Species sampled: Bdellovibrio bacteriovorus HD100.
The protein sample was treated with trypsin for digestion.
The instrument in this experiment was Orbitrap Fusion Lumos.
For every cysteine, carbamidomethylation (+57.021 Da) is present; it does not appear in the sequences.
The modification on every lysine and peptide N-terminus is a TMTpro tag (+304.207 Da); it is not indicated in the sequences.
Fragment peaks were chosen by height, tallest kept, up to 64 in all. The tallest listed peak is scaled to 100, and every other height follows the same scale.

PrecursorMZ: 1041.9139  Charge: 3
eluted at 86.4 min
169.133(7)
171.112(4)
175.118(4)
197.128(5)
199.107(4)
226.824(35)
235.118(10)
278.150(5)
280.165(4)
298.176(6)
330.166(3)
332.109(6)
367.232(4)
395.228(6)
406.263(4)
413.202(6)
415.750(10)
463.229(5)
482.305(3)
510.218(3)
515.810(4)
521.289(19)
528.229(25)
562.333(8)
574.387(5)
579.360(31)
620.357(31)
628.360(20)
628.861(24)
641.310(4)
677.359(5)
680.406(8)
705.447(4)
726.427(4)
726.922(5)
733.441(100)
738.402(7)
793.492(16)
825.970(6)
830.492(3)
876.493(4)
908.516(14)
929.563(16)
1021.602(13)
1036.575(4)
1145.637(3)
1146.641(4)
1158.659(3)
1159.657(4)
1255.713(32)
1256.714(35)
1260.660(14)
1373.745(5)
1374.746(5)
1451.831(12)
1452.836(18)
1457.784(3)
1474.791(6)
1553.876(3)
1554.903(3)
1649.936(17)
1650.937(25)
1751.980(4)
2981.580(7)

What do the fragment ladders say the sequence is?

The uncharged mass of the precursor at m/z 1041.9139 (3+) is 3122.720 Da.

Take water plus a proton (19.018) as the start and read the y series from the C-terminus:
y1 175.118: +156.100 = R
y? 482.305: +307.187 = an unread stretch
y? 579.360: +97.055 = P
y? 680.406: +101.046 = T
y? 793.492: +113.086 = L/I
y? 908.516: +115.024 = D
y? 1021.602: +113.086 = L/I
y? 1158.659: +137.057 = H
y? 1255.713: +97.054 = P
y? 1451.831: +196.118 = tentatively P + V, order unknown
y? 1649.936: +198.105 = tentatively P + T, order unknown
Last y ion to MH+: 1473.79 = an unread stretch

Take a proton (1.007) as the start and read the b series from the N-terminus:
b1 406.263: +405.256 = T with the terminal +304.21
b2 521.289: +115.026 = D
b3 620.357: +99.068 = V
b4 733.441: +113.084 = L/I
b5 830.492: +97.051 = P
b6 929.563: +99.071 = V
b8 1145.637: +216.074 = tentatively D + T, or E + S, order unknown
b9 1260.660: +115.023 = D
b10 1373.745: +113.085 = L/I
b11 1474.791: +101.046 = T

What the steps support is TDVLPV[gap 216.074]DLT[gap 198.105][gap 196.118]PHLDLTP[gap 307.187]R; they leave the rest open. I and L are not distinguished.

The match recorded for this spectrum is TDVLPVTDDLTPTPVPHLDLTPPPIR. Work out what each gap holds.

216.074 Da is TD, whose residues add up to 216.075.
198.105 Da is PT, whose residues add up to 198.100.
196.118 Da is PV, whose residues add up to 196.121.
307.187 Da is PPI, whose residues add up to 307.190.
The peptide's calculated mass is 3122.719 Da.

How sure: near certain, 99%
Peak assignments: {"175.118": "y1 +R", "482.305": "y4 +PPI", "579.360": "y5 +P", "680.406": "y6 +T", "793.492": "y7 +L", "908.516": "y8 +D", "1021.602": "y9 +L", "1158.659": "y10 +H", "1255.713": "y11 +P", "628.360": "y11(2+)", "1451.831": "y13 +PV", "726.427": "y13(2+)", "1649.936": "y15 +PT", "406.263": "b1 +T", "521.289": "b2 +D", "620.357": "b3 +V", "733.441": "b4 +L", "830.492": "b5 +P", "929.563": "b6 +V", "1145.637": "b8 +TD", "1260.660": "b9 +D", "1373.745": "b10 +L", "1474.791": "b11 +T", "562.333": "y5-NH3", "705.447": "a4", "169.133": "internal PV-CO", "171.112": "internal TP-CO", "197.128": "internal PV", "199.107": "internal TP", "235.118": "internal PH", "280.165": "internal PVT-H2O", "298.176": "internal PVT", "330.166": "internal DLT", "332.109": "internal TDD", "395.228": "internal PTPV", "413.202": "internal PVTD", "463.229": "internal PHLD", "528.229": "internal PVTDD", "641.310": "internal PVTDDL", "677.359": "internal PHLDLT", "628.861": "y11(2+)+i", "726.922": "y13(2+)+i", "1146.641": "b8+i", "1159.657": "y10+i", "1256.714": "y11+i", "1374.746": "b10+i", "1452.836": "y13+i", "1650.937": "y15+i"}